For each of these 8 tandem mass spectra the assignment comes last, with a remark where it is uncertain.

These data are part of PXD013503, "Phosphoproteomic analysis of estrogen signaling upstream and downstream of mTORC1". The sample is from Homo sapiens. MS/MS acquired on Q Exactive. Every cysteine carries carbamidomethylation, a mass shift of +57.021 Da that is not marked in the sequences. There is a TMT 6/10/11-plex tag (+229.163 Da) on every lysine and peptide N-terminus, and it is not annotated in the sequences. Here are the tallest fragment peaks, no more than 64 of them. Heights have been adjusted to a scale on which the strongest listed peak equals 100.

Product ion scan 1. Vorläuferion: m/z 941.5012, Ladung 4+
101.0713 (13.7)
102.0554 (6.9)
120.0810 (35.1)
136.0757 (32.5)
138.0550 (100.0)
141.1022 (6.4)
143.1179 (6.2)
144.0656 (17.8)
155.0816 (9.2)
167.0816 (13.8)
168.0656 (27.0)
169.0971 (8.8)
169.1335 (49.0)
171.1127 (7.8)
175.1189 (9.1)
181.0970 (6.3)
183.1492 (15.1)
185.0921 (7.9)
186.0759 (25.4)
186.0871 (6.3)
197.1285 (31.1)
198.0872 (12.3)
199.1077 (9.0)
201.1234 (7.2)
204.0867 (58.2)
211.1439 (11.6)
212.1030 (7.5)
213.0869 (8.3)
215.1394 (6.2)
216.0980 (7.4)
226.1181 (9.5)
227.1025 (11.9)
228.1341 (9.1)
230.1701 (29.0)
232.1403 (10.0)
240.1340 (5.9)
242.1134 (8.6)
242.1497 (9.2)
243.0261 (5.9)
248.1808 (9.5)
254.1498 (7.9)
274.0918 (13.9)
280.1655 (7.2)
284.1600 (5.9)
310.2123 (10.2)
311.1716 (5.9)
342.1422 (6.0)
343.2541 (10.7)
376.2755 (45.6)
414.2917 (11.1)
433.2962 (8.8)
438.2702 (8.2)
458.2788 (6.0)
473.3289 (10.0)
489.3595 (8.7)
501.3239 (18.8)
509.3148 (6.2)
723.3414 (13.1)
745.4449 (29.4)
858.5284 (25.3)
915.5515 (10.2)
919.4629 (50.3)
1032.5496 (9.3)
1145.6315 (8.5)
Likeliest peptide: unassigned

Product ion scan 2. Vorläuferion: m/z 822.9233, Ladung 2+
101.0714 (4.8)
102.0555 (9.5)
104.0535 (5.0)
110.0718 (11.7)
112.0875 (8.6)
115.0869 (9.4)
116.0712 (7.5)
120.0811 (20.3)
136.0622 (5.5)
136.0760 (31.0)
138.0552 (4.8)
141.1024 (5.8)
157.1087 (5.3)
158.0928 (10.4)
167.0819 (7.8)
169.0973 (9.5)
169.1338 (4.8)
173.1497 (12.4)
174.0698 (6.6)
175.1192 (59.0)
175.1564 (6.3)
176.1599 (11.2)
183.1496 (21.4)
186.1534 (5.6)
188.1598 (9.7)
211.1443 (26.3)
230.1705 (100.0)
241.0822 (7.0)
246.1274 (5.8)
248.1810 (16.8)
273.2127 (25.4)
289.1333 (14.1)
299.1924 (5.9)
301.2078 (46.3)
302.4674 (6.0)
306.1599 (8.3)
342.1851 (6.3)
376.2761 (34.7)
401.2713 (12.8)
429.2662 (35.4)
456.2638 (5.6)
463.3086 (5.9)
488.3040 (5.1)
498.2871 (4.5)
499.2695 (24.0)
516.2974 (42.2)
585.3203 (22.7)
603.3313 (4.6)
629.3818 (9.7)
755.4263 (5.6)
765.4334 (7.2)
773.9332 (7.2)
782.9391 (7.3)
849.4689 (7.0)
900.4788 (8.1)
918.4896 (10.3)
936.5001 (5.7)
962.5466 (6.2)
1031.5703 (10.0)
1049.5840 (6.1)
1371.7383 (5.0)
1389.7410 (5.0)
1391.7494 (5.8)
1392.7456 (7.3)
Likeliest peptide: AQS(+79.97)SLGYIPLMR [probable, 95%]
Molecular formula: C67[13C]4H119N17[15N]O22PS | Matched intensity: 66% | Order not fixed by the main ion series: G6-Y7, P9-L10
Peak assignments: 230.1705: cleaved tag | 175.1192: y1 | 301.2078: b1 | 516.2974: y4 | 429.2662: b2 | 136.0760: immonium Y | 211.1443: internal-IP | 273.2127: a1 | 499.2695: y4-NH3 | 585.3203: b4-H3PO4 | 183.1496: internal-IP-CO | 289.1333: y2-NH3 | 401.2713: a2 | 158.0928: y1-NH3 | 918.4896: b7-H3PO4 | 1031.5703: b8-H3PO4 | 629.3818: y5 | 112.0875: immonium R-NH3 | 306.1599: y2 | 773.9332: parent-H3PO4²⁺ | 849.4689: y7 | 342.1851: internal-PLM | 962.5466: y8 | 1049.5840: y9 | 755.4263: b6-H3PO4 | 157.1087: y1-H2O | 104.0535: immonium M | 101.0714: immonium Q | 498.2871: b3-H3PO4

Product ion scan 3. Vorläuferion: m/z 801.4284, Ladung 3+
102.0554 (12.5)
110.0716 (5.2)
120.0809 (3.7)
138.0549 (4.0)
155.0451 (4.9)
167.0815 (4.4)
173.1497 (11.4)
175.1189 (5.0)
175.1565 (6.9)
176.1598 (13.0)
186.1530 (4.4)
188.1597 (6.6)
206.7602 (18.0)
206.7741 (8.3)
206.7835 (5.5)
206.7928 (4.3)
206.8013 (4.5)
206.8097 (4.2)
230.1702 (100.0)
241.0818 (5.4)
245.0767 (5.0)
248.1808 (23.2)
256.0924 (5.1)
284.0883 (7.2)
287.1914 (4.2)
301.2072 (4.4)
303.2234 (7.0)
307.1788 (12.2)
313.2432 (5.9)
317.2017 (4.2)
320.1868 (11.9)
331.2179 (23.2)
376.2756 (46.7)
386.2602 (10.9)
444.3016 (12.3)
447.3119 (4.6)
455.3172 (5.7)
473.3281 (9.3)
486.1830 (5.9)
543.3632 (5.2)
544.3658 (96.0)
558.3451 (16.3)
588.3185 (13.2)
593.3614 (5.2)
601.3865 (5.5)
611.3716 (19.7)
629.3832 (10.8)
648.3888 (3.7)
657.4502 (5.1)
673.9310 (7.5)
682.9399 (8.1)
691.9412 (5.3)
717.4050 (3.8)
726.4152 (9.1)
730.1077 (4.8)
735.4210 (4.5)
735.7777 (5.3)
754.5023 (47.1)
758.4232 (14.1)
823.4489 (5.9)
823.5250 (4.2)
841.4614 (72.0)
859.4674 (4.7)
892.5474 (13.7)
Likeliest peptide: no peptide assigned

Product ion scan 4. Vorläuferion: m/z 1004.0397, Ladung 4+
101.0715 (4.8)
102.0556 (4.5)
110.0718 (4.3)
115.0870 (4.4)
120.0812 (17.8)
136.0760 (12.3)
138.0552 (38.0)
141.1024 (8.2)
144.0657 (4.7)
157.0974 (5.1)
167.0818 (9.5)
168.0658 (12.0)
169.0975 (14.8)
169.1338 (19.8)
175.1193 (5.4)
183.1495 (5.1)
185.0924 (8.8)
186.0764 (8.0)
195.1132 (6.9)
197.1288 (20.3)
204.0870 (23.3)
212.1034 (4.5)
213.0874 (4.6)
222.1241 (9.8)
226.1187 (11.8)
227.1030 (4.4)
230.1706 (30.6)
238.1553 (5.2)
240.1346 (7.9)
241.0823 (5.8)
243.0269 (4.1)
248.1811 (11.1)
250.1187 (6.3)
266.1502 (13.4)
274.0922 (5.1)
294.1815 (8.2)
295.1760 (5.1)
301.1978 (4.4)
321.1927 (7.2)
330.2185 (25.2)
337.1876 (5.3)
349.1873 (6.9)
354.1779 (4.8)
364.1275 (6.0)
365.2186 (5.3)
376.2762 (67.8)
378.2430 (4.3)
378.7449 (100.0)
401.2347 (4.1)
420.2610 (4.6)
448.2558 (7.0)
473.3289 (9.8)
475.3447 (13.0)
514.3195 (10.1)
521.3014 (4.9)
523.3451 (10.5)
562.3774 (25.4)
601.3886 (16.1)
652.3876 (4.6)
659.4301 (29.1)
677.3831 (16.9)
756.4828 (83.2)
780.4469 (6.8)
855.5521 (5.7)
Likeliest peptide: unknown

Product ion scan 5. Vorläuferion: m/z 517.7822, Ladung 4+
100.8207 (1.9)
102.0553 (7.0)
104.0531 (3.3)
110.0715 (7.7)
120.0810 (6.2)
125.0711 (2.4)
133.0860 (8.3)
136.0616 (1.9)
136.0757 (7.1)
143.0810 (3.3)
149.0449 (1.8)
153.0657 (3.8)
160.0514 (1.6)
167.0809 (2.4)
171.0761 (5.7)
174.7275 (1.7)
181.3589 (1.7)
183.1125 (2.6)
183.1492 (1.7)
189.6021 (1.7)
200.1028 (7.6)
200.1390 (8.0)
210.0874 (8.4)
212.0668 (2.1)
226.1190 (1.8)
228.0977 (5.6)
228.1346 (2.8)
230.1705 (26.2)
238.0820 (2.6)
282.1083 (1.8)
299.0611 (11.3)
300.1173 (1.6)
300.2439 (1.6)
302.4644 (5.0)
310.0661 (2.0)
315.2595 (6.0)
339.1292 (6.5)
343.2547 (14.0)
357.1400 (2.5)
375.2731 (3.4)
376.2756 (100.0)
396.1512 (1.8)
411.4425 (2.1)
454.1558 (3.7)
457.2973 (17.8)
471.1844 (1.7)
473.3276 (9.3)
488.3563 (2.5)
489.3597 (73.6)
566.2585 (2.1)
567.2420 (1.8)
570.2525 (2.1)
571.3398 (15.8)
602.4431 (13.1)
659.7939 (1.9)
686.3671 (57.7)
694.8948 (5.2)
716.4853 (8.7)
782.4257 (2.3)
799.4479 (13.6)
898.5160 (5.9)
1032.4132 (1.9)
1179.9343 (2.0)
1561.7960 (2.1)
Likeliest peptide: LNNDLVGS(+79.97)TENLLK [favoured, 70%]; LNNDLVGST(+79.97)ENLLK [outside chance, 30%]
Positional isomers that this scan does not fully resolve.
Peak assignments (top candidate): 376.2756: y1 | 489.3597: y2 | 686.3671: b4 | 230.1705: cleaved tag | 457.2973: b2 | 571.3398: b3 | 343.2547: b1 | 799.4479: b5 | 602.4431: y3 | 716.4853: y4 | 200.1390: internal-NL-CO | 102.0553: immonium E | 315.2595: a1 | 898.5160: b6 | 228.1346: internal-NL | 782.4257: b5-NH3

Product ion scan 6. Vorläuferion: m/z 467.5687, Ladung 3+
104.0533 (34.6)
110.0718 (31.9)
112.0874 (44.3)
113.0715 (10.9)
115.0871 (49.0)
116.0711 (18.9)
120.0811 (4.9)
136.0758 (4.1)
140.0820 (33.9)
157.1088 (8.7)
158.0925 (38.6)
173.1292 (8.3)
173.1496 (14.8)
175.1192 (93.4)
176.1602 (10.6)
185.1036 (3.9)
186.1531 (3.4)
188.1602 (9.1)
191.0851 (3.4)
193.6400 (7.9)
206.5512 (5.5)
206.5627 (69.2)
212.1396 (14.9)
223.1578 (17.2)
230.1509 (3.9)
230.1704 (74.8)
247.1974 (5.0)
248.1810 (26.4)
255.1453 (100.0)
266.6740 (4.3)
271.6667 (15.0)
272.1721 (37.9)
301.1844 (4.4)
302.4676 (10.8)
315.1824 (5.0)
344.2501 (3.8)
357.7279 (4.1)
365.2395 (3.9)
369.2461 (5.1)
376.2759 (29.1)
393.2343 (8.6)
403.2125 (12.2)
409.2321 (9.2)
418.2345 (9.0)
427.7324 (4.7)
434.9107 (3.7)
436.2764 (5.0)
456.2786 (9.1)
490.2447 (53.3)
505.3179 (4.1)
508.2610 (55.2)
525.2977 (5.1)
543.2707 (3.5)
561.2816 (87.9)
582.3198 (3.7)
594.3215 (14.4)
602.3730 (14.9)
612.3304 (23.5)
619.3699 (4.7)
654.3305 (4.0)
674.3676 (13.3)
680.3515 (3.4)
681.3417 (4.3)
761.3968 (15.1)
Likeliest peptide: RSS(+79.97)SIASMPR [favoured, 80%]; RS(+79.97)SSIASMPR [outside chance, 20%]
Positional isomers that this scan does not fully resolve.
Peak assignments (top candidate): 255.1453: y2-NH3 | 175.1192: y1 | 561.2816: y5 | 230.1704: cleaved tag | 490.2447: y4 | 112.0874: immonium R-NH3 | 158.0925: y1-NH3 | 272.1721: y2 | 104.0533: immonium M | 761.3968: y7 | 271.6667: b3-H3PO4²⁺ | 674.3676: y6 | 403.2125: y3 | 456.2786: b2-NH3 | 157.1088: y1-H2O | 193.6400: b1²⁺ | 315.1824: b4-H3PO4²⁺ | 434.9107: parent-H3PO4³⁺ | 543.2707: y5-H2O

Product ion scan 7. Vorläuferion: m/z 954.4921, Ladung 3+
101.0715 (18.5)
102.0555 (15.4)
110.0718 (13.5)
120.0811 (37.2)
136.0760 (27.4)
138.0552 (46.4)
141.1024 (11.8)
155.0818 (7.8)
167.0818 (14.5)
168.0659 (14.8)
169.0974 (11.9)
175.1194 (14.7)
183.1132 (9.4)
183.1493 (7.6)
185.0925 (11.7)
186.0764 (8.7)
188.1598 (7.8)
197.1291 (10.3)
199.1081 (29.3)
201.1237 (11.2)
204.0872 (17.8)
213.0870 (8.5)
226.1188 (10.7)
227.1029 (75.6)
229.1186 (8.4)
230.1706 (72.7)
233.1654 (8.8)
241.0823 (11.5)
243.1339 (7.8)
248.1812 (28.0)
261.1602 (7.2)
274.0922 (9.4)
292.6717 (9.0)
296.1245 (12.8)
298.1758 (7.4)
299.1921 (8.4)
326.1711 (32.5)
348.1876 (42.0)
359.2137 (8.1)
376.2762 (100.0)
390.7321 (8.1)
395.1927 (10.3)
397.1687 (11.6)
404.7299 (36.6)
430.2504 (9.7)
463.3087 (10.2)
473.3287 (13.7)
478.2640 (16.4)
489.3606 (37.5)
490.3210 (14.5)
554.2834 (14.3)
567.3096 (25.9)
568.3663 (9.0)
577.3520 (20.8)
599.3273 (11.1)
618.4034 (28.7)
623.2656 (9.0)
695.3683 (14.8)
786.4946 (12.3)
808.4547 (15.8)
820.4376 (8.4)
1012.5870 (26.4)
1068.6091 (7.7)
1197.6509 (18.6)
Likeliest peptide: EAHQLFLEPEVLDPES(+79.97)VELK as its M+1 isotope [probable, 90%]
Molecular formula: C121[13C]8H205N26[15N]2O42P | Matched intensity: 51% | Order not fixed by the main ion series: P9-V17
Peak assignments: 376.2762: y1 | 230.1706: cleaved tag | 348.1876: b4²⁺ | 489.3606: y2 | 120.0811: immonium F | 404.7299: b5²⁺ | 326.1711: internal-PEV | 618.4034: y3 | 1012.5870: y7-H3PO4 | 567.3096: b3 | 1197.6509: b8 | 101.0715: immonium Q | 478.2640: b6²⁺ | 808.4547: b5 | 102.0555: immonium E | 695.3683: b4 | 554.2834: internal-PEVLD | 110.0718: immonium H | 786.4946: y5-H3PO4 | 599.3273: b8²⁺ | 430.2504: b2 | 359.2137: b1 | 1068.6091: b7

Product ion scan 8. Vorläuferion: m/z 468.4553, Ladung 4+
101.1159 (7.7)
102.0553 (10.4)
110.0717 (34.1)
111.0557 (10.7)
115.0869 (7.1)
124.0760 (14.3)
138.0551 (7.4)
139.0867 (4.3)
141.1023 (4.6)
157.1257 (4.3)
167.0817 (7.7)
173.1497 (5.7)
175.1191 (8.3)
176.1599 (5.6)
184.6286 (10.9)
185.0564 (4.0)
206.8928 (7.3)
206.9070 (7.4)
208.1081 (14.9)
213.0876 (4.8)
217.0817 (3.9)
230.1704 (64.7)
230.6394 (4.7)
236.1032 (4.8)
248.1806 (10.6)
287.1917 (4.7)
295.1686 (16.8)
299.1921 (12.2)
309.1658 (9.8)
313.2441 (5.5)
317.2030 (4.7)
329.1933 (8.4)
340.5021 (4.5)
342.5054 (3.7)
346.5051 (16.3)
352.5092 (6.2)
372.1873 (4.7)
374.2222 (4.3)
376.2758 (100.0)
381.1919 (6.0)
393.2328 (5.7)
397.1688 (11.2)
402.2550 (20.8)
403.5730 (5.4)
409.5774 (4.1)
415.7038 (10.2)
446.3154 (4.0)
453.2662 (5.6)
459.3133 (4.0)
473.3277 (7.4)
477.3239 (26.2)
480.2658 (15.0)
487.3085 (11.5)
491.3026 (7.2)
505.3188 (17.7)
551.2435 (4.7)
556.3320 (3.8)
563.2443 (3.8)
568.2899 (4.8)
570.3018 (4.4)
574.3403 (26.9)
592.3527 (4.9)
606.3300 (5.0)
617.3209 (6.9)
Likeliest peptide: YSHS(+79.97)GSSS(+79.97)PDTK [uncertain, 40%]; YSHSGS(+79.97)SS(+79.97)PDTK [outside chance, 30%]; YSHSGSS(+79.97)S(+79.97)PDTK [outside chance, 10%]; YSHS(+79.97)GSS(+79.97)SPDTK [outside chance, 10%]
Positional isomers that this scan does not fully resolve.
Peak assignments (top candidate): 376.2758: y1 | 230.1704: cleaved tag | 110.0717: immonium H | 574.3403: y3-H2O | 477.3239: y2 | 480.2658: b2 | 415.7038: b6-H3PO4²⁺ | 309.1658: b3²⁺ | 617.3209: b3 | 393.2328: b1 | 592.3527: y3 | 372.1873: b5-H3PO4²⁺ | 459.3133: y2-H2O